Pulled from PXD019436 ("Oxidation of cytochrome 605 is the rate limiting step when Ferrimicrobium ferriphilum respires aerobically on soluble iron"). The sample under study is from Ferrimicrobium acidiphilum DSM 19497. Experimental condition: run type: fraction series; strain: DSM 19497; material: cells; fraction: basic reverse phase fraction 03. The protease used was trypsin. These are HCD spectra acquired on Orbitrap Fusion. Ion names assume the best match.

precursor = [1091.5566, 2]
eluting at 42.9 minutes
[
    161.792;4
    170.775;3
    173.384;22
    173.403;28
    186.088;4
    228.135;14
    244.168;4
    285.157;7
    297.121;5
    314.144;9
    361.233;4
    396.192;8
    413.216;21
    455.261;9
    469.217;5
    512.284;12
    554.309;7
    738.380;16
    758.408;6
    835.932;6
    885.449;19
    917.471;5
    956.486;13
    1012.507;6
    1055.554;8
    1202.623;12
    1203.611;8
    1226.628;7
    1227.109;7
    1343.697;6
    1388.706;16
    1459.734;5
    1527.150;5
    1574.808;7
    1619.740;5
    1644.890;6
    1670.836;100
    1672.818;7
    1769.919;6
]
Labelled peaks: 244.168 -> y2 +PK, 455.261 -> y4 +PN, 738.380 -> y7 +GPE, 885.449 -> y8 +F, 956.486 -> y9 +A, 1055.554 -> y10 +V, 1202.623 -> y11 +F, 1388.706 -> y12 +W, 1459.734 -> y13 +A, 1670.836 -> y15 +PN, 1769.919 -> y16 +V, 228.135 -> b2 +VQ, 285.157 -> b3 +G, 413.216 -> b4 +Q, 512.284 -> b5 +V, 1226.628 -> b11, 396.192 -> b4-NH3, 186.088 -> QG internal, 314.144 -> QGQ internal, 469.217 -> PNAW internal
Candidates, best first:
- VQGQVPNAWFVAFGPEPNPK (99%)
PTMs: none
Calculated monoisotopic mass: 2181.1007 Da
Precursor mass error: -1.0 ppm
Explained intensity: 67%
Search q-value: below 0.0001
Measured neutral mass: 2181.099 Da
Specificity: one end was not made by the enzyme